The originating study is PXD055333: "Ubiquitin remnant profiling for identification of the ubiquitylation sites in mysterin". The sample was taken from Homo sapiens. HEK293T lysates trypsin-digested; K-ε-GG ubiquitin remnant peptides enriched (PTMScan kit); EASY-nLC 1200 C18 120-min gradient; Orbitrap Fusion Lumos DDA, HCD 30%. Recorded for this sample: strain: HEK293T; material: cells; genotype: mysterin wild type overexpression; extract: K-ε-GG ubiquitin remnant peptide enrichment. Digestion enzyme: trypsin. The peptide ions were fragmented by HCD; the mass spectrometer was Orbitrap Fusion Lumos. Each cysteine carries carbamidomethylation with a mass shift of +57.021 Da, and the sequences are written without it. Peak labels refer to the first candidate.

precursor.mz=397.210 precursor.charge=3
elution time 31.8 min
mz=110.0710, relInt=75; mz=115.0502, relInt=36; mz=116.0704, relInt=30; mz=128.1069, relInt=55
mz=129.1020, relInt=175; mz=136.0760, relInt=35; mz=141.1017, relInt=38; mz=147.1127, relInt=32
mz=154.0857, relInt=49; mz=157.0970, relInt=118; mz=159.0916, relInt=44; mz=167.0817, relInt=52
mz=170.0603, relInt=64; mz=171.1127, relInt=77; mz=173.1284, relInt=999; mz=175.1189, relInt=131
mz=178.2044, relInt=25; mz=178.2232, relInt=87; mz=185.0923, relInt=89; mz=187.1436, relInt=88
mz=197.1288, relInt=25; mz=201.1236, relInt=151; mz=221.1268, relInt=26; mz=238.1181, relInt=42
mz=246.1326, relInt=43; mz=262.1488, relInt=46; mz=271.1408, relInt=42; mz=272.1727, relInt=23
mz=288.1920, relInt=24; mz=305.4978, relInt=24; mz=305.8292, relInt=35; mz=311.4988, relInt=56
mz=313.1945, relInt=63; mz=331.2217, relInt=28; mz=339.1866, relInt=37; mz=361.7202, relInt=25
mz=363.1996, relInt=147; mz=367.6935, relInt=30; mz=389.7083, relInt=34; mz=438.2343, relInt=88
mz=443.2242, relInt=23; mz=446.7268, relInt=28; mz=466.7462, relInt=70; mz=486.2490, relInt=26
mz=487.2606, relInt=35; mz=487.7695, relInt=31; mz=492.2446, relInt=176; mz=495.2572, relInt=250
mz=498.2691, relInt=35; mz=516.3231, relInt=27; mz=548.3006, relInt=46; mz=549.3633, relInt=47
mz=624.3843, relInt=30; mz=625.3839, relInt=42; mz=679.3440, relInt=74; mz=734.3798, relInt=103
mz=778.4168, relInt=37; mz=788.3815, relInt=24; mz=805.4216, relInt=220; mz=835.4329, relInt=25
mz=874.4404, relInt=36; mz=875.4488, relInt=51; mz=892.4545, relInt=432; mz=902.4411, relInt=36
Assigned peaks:
  175.1189 y1 +R
  262.1488 y2 +S
  363.1996 y3 +T
  492.2446 y4 +E
  734.3798 y5 +K[GG]
  367.6935 y5^2+
  805.4216 y6 +A
  892.4545 y7 +S
  446.7268 y7^2+
  495.2572 y8^2+ +P
  201.1236 b2 +TV
  788.3815 y6-NH3
  874.4404 y7-H2O
  486.2490 y8-H2O^2+
  438.2343 b5-H2O
  173.1284 a2
  157.0970 int. PS-CO
  167.0817 int. PS-H2O
  185.0923 int. PS
  197.1288 int. VP
  443.2242 int. AK[GG]E
  498.2691 int. PSAK[GG]
Top hit: TVPSAK[GG]ETSR
Conf.: 99%
Modifications: a diglycine remnant of ubiquitin on K6
Chemical formula: C48H84N16O19
Intensity explained: 62%
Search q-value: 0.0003
Protein: Arginine/serine-rich protein 1 (RSRP1, Q9BUV0)
Organism: Homo sapiens
Order not shown by the fragments: T1-V2